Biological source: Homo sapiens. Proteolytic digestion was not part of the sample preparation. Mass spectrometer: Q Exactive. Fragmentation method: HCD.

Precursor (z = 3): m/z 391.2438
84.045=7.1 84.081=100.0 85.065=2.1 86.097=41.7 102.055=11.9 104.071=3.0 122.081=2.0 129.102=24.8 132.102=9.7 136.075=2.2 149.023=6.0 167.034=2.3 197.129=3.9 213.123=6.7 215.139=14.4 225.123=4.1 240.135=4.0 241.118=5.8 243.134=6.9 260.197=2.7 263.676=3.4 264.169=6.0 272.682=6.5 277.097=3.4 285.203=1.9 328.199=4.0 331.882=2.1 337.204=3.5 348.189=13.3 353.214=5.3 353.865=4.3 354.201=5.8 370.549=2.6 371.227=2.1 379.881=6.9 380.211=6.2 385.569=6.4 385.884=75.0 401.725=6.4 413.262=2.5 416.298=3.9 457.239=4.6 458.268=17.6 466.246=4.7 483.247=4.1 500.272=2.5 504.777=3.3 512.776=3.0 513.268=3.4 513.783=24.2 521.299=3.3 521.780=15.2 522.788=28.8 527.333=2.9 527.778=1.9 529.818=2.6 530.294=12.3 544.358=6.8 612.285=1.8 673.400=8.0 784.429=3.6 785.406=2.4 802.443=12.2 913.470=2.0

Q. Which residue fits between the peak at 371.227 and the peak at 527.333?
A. Spacing 156.106 -> arginine (R), residue mass 156.101.

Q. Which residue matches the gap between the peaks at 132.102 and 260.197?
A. The gap comes to 128.095. The residue that fits is lysine (K), residue mass 128.095.

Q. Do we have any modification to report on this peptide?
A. Nope.

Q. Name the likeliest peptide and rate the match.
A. KELREQKKL
Match probability: 95%

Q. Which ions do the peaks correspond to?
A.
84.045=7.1[immonium E-H2O] 84.081=100.0[immonium K-NH3] 85.065=2.1[?] 86.097=41.7[immonium L/I] 102.055=11.9[immonium E] 104.071=3.0[?] 122.081=2.0[?] 129.102=24.8[?] 132.102=9.7[y1] 136.075=2.2[?] 149.023=6.0[?] 167.034=2.3[?] 197.129=3.9[?] 213.123=6.7[?] 215.139=14.4[?] 225.123=4.1[?] 240.135=4.0[b2-H2O] 241.118=5.8[b2-NH3] 243.134=6.9[?] 260.197=2.7[y2] 263.676=3.4[?] 264.169=6.0[b4^2+] 272.682=6.5[?] 277.097=3.4[?] 285.203=1.9[?] 328.199=4.0[?] 331.882=2.1[?] 337.204=3.5[?] 348.189=13.3[?] 353.214=5.3[b3-H2O] 353.865=4.3[?] 354.201=5.8[b3-NH3] 370.549=2.6[?] 371.227=2.1[b3] 379.881=6.9[?] 380.211=6.2[?] 385.569=6.4[p-NH3^3+] 385.884=75.0[?] 401.725=6.4[?] 413.262=2.5[?] 416.298=3.9[?] 457.239=4.6[?] 458.268=17.6[?] 466.246=4.7[?] 483.247=4.1[?] 500.272=2.5[?] 504.777=3.3[?] 512.776=3.0[?] 513.268=3.4[?] 513.783=24.2[?] 521.299=3.3[?] 521.780=15.2[?] 522.788=28.8[?] 527.333=2.9[b4] 527.778=1.9[?] 529.818=2.6[?] 530.294=12.3[?] 544.358=6.8[?] 612.285=1.8[?] 673.400=8.0[?] 784.429=3.6[b6] 785.406=2.4[?] 802.443=12.2[?] 913.470=2.0[?]
Looks chimeric with: KELEEQRKL, 3+, precursor 391.56. Ions: 416.298 (y3), 500.272 (b4), 544.358 (y4), 673.400 (y5), 802.443 (y6), 913.470 (b7)